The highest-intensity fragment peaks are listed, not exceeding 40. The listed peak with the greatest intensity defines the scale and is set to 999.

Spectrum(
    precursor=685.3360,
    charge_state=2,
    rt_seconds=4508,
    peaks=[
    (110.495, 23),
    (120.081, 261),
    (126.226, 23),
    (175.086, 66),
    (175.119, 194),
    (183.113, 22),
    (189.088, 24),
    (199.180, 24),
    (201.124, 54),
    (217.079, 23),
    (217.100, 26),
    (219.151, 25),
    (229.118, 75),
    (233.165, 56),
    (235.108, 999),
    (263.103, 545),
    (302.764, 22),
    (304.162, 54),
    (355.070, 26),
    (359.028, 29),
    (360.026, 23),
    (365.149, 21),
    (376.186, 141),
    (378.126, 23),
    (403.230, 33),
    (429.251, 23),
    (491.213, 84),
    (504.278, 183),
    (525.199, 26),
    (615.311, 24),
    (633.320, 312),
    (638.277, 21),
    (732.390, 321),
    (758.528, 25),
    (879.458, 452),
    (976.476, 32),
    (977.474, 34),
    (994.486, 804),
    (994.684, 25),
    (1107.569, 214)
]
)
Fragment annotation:
120.081  immonium F
175.119  y1
183.113  internal TV-H2O
201.124  internal TV
229.118  internal ID
235.108  a2
263.103  b2
304.162  y2
376.186  b3
403.230  y3
491.213  b4
504.278  y4
615.311  y5-H2O
633.320  y5
638.277  b5
732.390  y6
879.458  y7
976.476  y8-H2O
977.474  y8-H2O isotope
994.486  y8
1107.569  y9
Plausible peptides:
1. DFIDFVETVER | almost certain, 99%
Chemical formula: C62H92N14O21; Monoisotopic mass: 1368.6561 Da; Precursor mass error: +0.9 ppm; Matched intensity: 90%; Bond coverage: 9 of 10; Protein match: Epoxide hydrolase (Jheh1, C8AXY5); Residues: 457-467

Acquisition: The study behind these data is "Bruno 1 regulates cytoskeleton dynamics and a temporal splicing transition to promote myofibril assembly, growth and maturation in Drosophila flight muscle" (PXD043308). Source species: Drosophila melanogaster. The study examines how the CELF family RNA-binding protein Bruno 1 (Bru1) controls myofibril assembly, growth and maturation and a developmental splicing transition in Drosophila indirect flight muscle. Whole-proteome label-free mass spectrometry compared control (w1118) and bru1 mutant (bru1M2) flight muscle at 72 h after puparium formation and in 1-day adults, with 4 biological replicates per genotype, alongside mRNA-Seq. The protein sample was treated with trypsin for digestion. Measured on Q Exactive HF (HCD).